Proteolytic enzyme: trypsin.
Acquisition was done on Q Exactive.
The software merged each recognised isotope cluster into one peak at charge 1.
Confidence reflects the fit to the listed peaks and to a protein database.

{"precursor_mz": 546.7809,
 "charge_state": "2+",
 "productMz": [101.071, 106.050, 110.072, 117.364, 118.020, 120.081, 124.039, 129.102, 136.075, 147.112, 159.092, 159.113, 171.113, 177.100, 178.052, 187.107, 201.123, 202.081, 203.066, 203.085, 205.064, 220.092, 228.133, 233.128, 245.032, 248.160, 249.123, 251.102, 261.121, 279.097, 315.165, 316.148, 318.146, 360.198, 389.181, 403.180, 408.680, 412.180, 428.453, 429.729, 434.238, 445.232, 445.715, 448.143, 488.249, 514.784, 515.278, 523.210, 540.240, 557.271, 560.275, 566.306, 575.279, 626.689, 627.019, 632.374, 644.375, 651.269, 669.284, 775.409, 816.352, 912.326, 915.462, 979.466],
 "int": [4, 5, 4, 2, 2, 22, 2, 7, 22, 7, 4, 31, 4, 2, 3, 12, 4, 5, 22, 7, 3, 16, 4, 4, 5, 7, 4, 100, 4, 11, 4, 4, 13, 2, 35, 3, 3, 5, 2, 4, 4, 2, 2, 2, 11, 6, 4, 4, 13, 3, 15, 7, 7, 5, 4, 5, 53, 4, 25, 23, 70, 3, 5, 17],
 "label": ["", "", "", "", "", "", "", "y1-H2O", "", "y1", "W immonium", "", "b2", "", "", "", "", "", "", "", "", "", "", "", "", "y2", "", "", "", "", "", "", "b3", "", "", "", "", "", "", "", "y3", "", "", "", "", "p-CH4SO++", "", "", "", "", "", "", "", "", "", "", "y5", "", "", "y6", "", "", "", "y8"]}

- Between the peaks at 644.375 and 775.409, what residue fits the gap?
  They sit 131.034 apart, and that matches methionine (M) (residue mass 131.040).

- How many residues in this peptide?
  9 residues.

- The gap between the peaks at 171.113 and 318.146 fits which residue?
  For a gap of 147.033, the match is methionine (M) with oxidation, with residue mass 147.035.

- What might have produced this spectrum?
  LGM(ox)MPLWTK
Conf.: very strong
Competing matches: none found

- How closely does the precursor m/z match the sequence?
  That is an error of -3.2 ppm, since the calculated m/z is 546.7827.

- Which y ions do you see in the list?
  y1, y2, y3, y5, y6 and y8.